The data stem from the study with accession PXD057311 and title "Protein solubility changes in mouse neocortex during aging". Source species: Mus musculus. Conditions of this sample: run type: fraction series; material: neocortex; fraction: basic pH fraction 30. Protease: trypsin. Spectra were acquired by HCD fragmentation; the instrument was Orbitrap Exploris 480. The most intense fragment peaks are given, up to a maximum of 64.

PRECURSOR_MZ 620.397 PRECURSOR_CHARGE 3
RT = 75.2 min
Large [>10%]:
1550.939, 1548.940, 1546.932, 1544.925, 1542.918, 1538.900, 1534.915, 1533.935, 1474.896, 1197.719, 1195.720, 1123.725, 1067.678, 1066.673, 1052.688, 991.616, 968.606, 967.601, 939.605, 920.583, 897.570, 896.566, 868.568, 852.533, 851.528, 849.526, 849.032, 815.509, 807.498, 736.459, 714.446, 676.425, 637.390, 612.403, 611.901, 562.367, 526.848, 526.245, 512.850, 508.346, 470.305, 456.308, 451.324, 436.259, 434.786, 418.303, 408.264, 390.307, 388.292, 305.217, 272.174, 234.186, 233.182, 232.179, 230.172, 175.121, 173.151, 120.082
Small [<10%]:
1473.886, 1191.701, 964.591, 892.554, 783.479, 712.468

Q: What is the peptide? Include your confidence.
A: (+304.21)-MK(+304.21)ALAVEGK(+304.21)
Assignment confidence: near certain, 99%

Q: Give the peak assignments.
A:
y1	451.324
y2	508.346
y3	637.390
y4	736.459
y5	807.498
y6	920.583
y7	991.616
y8++	712.468
b1	436.259
b2	868.568
b2++	434.786
b3	939.605
b3++	470.305
b4	1052.688
b4++	526.848
b5	1123.725
b5++	562.367
b6++	611.901
b7++	676.425
a1	408.264
intact tag	305.217
b6++ 13C	612.403